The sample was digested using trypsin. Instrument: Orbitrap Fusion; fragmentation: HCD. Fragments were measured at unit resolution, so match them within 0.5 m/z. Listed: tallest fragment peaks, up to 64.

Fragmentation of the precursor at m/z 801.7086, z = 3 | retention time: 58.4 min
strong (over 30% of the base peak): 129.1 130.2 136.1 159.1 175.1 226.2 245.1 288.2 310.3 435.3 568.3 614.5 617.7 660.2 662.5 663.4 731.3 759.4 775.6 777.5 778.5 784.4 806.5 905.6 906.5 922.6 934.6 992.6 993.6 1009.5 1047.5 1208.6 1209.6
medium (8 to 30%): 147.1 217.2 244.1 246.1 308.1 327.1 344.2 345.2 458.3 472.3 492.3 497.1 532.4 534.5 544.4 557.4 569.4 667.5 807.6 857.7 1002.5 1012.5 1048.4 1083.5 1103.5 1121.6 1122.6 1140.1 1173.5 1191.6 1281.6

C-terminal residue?
Arginine, R.

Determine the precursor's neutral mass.
A neutral mass of 2402.104 Da follows from (m/z − 1.00728) × 3.

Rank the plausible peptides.
- SKEGEEVYSWSESQDQVFLR (prob. 99%)

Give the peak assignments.
Imm-Y	136.1
Imm-W	159.1
y1	175.1
y2	288.2
b3-H2O	327.1
b3	345.2
y3	435.3
y4	534.5
b6	660.2
y5	662.5
b7	759.4
y6	777.5
y6 iso1	778.5
y7	905.6
y7 iso1	906.5
b8	922.6
y8	992.6
b9	1009.5
y9-H2O	1103.5
y9	1121.6
y9 iso1	1122.6
y10-NH3	1191.6
y10	1208.6

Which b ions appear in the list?
b3, b6, b7, b8 and b9.

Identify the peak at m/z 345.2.
Peak m/z 345.2 -> b3: the first 3 residues (SKE), charge 1+.